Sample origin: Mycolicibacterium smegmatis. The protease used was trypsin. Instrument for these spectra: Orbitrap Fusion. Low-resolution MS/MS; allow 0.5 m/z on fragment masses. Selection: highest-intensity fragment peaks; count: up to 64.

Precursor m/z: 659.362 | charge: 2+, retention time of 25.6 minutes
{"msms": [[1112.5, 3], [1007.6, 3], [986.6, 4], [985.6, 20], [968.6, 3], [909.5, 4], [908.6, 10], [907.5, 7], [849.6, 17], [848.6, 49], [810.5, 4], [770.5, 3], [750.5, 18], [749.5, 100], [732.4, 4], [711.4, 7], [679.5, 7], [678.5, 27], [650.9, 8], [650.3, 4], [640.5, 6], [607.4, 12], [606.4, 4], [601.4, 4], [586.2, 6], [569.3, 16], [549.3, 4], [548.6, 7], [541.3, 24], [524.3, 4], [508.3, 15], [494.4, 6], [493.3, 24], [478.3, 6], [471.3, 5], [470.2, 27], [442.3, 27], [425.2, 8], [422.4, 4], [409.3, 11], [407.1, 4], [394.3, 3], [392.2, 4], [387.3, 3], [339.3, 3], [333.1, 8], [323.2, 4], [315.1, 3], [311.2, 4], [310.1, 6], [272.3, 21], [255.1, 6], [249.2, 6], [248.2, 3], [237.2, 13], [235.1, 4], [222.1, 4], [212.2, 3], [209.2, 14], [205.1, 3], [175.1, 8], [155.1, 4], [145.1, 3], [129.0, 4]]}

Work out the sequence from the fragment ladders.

Charge 2+ and m/z 659.362 put the neutral mass of the precursor at 1316.709 Da.

y series read C-terminus first; origin at water plus a proton (19.018):
y1 175.1: +156.1 = R
y2 272.3: +97.2 = P
y3 409.3: +137.0 = H
y4 508.3: +99.0 = V
y5 607.4: +99.1 = V
y6 678.5: +71.1 = A
y7 749.5: +71.0 = A
y8 848.6: +99.1 = V
y9 985.6: +137.0 = H
The last y ion falls 332.1 short of MH+, which corresponds to a stretch of undetermined residues

Start at 1.007 (a proton) and follow the b series from the N-terminus:
b2 205.1: +204.1 = a gap consistent with F + G, or G + M(+15.99)
b3 333.1: +128.0 = K/Q
b4 470.2: +137.1 = H
b5 569.3: +99.1 = V
b6 640.5: +71.2 = A
b7 711.4: +70.9 = A
b8 810.5: +99.1 = V

So far the sequence reads <204.1>(K/Q)HVAAVVHPR, with masses in place of the unread parts.

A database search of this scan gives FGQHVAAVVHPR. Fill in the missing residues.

FG weighs 204.090, for the gap of 204.1.
The peptide's calculated mass is 1316.710 Da.

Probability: 0.99
Assigned peaks:
ion	m/z
y1	175.1
b2	205.1
y2-NH3	255.1
y2	272.3
b3-H2O	315.1
b3	333.1
y3-NH3	392.2
y3	409.3
y8 2+	425.2
a4	442.3
b4	470.2
b4 M+1	471.3
y9 2+	493.3
y4	508.3
a5	541.3
b5	569.3
y5	607.4
b6	640.5
y6	678.5
y6 M+1	679.5
b7	711.4
y7-NH3	732.4
y7	749.5
y7 M+1	750.5
b8	810.5
y8	848.6
y8 M+1	849.6
y9-NH3	968.6
y9	985.6
y9 M+1	986.6